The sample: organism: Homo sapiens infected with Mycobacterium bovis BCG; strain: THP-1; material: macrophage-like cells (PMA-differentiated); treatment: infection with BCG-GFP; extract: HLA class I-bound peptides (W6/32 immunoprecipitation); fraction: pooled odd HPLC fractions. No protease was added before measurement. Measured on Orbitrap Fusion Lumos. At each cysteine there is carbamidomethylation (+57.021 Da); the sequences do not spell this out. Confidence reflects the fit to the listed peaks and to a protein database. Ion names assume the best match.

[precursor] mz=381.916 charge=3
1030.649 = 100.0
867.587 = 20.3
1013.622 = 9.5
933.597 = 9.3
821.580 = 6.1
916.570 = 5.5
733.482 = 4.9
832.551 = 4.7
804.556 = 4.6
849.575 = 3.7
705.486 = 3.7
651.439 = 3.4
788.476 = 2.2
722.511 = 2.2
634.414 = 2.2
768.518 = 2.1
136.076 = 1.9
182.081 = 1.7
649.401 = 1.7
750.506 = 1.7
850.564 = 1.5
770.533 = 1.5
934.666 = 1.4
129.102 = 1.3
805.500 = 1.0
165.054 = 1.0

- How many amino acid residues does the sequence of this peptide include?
  9 residues.

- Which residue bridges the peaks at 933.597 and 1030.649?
  The spacing comes out at 97.052. That corresponds to proline (P), residue mass 97.053.

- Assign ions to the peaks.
  136.076 is imm. Y, 182.081 is y1, 649.401 is y5, 651.439 is int PKRLR, 750.506 is int PKRLRV, 788.476 is y6-NH3, 805.500 is y6, 916.570 is y7-NH3, 933.597 is y7, 1013.622 is y8-NH3, 1030.649 is y8

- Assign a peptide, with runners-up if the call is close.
    LPKRLRVVY, almost certain

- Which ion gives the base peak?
  The peak at m/z 1030.649 is assigned to y8, which represents the last 8 residues (PKRLRVVY), charge 1+.

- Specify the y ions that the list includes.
  y1, y5, y6, y7 and y8.

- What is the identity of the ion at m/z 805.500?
  The peak at m/z 805.500 is y6: the last 6 residues (RLRVVY), charge 1+.